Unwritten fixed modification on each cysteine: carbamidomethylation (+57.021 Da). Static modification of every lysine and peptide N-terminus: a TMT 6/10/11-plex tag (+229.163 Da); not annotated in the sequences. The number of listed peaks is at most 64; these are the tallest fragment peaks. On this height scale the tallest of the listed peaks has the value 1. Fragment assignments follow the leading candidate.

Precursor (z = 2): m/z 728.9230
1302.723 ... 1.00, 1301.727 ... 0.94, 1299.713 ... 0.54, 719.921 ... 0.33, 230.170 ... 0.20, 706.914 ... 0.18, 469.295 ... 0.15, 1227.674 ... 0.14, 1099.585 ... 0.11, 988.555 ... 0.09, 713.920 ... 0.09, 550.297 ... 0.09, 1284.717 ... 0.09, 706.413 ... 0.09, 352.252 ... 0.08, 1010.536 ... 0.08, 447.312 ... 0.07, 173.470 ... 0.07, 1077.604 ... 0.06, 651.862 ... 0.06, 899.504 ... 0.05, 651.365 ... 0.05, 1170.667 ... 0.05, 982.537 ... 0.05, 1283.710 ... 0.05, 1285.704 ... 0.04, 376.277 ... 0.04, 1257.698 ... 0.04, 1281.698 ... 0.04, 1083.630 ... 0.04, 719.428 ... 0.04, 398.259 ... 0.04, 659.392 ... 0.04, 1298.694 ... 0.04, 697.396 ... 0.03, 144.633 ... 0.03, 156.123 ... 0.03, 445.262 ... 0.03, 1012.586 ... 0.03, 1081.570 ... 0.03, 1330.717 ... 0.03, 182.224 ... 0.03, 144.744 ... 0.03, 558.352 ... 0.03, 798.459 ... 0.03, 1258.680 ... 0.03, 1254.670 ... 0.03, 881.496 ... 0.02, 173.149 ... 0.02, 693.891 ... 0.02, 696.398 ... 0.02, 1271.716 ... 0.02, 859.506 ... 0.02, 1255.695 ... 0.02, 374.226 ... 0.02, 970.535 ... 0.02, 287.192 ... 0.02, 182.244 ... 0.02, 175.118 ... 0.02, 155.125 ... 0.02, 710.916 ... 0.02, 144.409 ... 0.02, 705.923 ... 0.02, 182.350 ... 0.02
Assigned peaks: y(1) (376.277); y(2) (447.312); y(5) (798.459); y(6) (899.504); y(7) (1012.586); y(8) (1083.630); y(9) (1170.667); b(1) (287.192); b(2) (374.226); b(3) (445.262); b(4) (558.352); b(5) (659.392); b(7) (859.506); b(8) (1010.536); b(9) (1081.570); y(6)-H2O (881.496); a(8) (982.537); p-H2O 2+ (719.921); intact tag (230.170)
Top candidate: GSALTISEAK and a sodium ion in place of a proton (+21.982 Da), position not fixed by the fragments, likely
Precursor neutral mass: 1455.831 Da

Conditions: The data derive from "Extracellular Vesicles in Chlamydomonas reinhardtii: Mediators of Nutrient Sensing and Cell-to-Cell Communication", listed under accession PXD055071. Material from Chlamydomonas reinhardtii was analysed. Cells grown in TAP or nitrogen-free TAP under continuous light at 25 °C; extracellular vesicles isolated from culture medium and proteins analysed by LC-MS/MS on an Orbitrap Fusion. The sample: material: extracellular vesicles from culture medium. The digesting enzyme was trypsin. Instrument: Orbitrap Fusion; fragmentation: HCD.